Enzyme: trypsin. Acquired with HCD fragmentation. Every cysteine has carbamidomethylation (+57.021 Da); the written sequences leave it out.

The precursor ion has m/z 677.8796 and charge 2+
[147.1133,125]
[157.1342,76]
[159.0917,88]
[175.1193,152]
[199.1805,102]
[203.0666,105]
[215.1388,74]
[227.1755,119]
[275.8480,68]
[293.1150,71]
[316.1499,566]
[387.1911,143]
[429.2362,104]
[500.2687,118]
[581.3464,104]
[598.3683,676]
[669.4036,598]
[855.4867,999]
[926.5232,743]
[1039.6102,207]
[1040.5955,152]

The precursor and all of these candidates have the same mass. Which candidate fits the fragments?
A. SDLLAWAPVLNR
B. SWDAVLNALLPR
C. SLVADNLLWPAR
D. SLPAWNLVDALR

A. Match counts for b and y ions: 10 for A, 1 for B, 1 for C and 1 for D.

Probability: 99%
What each peak is:
y7	855.4867
y8	926.5232
y5	598.3683
y6	669.4036
b3	316.1499
y9	1039.6102
y1	175.1193
internal LL	227.1755
b5	500.2687
b2	203.0666
y5-NH3	581.3464
b4	429.2362
internal LL-CO	199.1805
immonium W	159.0917